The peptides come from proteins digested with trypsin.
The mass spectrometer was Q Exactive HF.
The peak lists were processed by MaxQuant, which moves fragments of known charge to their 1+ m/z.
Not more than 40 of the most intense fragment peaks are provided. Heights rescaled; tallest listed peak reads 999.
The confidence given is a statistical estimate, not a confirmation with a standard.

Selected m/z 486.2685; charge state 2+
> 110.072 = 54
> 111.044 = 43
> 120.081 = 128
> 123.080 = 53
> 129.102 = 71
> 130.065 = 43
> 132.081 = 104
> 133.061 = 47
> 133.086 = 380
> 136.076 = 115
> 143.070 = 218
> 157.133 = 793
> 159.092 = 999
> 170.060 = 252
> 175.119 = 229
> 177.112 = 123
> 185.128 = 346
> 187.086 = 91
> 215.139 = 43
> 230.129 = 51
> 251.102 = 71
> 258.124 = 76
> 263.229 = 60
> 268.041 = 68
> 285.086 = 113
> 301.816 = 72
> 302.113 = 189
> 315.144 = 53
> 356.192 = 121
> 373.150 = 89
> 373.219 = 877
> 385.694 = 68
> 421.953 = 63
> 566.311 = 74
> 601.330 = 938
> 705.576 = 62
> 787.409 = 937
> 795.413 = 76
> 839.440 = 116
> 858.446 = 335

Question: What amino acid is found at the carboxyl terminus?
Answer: The residue is arginine (R).

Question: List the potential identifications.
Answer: LAWDIPTR (0.99)

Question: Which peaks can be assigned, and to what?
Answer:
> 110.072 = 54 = unknown
> 111.044 = 43 = unknown
> 120.081 = 128 = unknown
> 123.080 = 53 = unknown
> 129.102 = 71 = unknown
> 130.065 = 43 = unknown
> 132.081 = 104 = unknown
> 133.061 = 47 = unknown
> 133.086 = 380 = unknown
> 136.076 = 115 = unknown
> 143.070 = 218 = unknown
> 157.133 = 793 = a2
> 159.092 = 999 = imm(W)
> 170.060 = 252 = unknown
> 175.119 = 229 = y1
> 177.112 = 123 = unknown
> 185.128 = 346 = b2
> 187.086 = 91 = unknown
> 215.139 = 43 = unknown
> 230.129 = 51 = AW-CO internal
> 251.102 = 71 = unknown
> 258.124 = 76 = AW internal
> 263.229 = 60 = unknown
> 268.041 = 68 = unknown
> 285.086 = 113 = unknown
> 301.816 = 72 = unknown
> 302.113 = 189 = WD internal
> 315.144 = 53 = unknown
> 356.192 = 121 = y3-NH3
> 373.150 = 89 = AWD internal
> 373.219 = 877 = y3
> 385.694 = 68 = y6-NH3++
> 421.953 = 63 = unknown
> 566.311 = 74 = unknown
> 601.330 = 938 = y5
> 705.576 = 62 = unknown
> 787.409 = 937 = y6
> 795.413 = 76 = unknown
> 839.440 = 116 = unknown
> 858.446 = 335 = y7